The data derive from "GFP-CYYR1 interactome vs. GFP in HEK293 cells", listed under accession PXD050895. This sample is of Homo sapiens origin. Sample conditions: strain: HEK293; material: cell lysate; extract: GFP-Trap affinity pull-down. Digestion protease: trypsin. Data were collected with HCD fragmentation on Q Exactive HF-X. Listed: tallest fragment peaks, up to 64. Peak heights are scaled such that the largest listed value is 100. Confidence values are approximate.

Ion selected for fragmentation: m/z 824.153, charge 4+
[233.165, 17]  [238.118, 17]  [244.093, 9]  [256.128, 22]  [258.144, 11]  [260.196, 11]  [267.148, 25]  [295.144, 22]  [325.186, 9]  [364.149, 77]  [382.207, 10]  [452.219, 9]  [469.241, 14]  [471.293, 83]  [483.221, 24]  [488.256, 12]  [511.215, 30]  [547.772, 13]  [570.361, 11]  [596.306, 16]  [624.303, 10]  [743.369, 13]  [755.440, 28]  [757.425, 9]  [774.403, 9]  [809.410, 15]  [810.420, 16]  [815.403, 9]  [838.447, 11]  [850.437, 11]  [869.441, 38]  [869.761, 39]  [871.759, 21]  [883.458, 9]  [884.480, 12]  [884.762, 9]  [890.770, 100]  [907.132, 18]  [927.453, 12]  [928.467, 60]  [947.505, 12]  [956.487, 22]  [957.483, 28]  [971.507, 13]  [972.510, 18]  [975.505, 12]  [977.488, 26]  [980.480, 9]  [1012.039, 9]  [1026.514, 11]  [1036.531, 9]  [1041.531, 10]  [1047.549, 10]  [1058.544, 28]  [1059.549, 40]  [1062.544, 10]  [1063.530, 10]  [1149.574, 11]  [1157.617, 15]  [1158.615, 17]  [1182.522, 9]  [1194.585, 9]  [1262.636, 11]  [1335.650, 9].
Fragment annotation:
244.093,int GGE
258.144,y(2)-NH3
364.149,b(3)
483.221,a(4)
488.256,y(8)++
511.215,b(4)
596.306,y(10)-H2O++
624.303,b(5)
838.447,y(7)
871.759,y(23)+++
883.458,y(15)++
890.770,y(24)+++
928.467,y(25)+++
947.505,y(16)++
975.505,y(8)
977.488,y(26)+++
1012.039,y(17)++
1026.514,y(27)+++
1047.549,y(18)++
1062.544,y(9)
1149.574,y(20)++
1335.650,y(24)++
Sequence: TDFFIGGEEGM(ox)AEKLITQTFSHHNQLAQK (0.90)
Elemental formula: C145H221N39O47S
Calculated mass: 3292.5823 Da
Matched intensity: 40%
Protein: Nuclear migration protein nudC (NUDC, Q9Y266)
Protein's organism: Homo sapiens
Precursor neutral mass: 3292.583 Da